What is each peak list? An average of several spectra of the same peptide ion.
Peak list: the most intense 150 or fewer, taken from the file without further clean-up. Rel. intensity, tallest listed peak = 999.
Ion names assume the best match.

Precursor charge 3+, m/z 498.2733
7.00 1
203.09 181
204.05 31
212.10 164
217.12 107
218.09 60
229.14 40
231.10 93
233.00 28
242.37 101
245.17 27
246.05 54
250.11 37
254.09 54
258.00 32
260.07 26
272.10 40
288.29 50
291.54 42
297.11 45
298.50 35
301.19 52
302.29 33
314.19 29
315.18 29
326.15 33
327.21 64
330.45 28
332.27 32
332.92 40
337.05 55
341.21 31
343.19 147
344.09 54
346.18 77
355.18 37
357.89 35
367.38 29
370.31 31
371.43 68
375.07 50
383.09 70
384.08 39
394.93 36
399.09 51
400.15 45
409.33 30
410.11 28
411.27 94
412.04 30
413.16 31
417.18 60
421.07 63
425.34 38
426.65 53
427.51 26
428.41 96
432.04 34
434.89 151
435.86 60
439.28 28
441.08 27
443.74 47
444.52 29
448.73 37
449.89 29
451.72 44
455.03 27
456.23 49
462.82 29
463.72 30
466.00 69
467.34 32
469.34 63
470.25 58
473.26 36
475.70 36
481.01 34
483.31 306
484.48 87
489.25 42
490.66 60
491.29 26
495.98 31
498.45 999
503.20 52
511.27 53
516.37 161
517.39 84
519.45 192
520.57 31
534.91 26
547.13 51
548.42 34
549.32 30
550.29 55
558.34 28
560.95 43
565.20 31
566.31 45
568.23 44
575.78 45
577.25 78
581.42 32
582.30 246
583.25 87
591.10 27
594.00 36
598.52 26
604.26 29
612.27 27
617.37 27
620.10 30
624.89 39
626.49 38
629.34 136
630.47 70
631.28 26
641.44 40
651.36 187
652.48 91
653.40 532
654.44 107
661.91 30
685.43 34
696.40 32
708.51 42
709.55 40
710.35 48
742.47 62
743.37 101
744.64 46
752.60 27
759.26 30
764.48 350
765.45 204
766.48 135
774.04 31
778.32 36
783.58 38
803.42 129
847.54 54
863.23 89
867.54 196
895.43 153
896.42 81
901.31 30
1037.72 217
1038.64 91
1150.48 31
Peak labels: y3 +NGR at 346.18 | y4 +H at 483.31 | y4 2+ at 242.37 | y5 +V at 582.30 | y6 +A at 653.40 | y6 2+ at 327.21 | y8 +TI at 867.54 | y10 +GL at 1037.72 | y10 2+ at 519.45 | y11 2+ +I at 575.78 | y12 2+ +M at 641.44 | b2 +PN at 212.10 | b3 +M at 343.19 | b4 +I at 456.23 | b6 +GL at 626.49 | b8 2+ +TI at 421.07 | b3-NH3 at 326.15 | b4-NH3 at 439.28 | y4 isotope at 484.48 | y5 isotope at 583.25 | y6 isotope at 654.44 | y10 isotope at 1038.64
Top hit: PNMIGLTIAVHNGR (prob. 0.99)
Chemical formula: C64H109N21O18S
Protein's organism: Escherichia coli

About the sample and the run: The sample was obtained from Escherichia coli. Fragmentation: HCD. Low-resolution MS/MS; allow 0.5 m/z on fragment masses.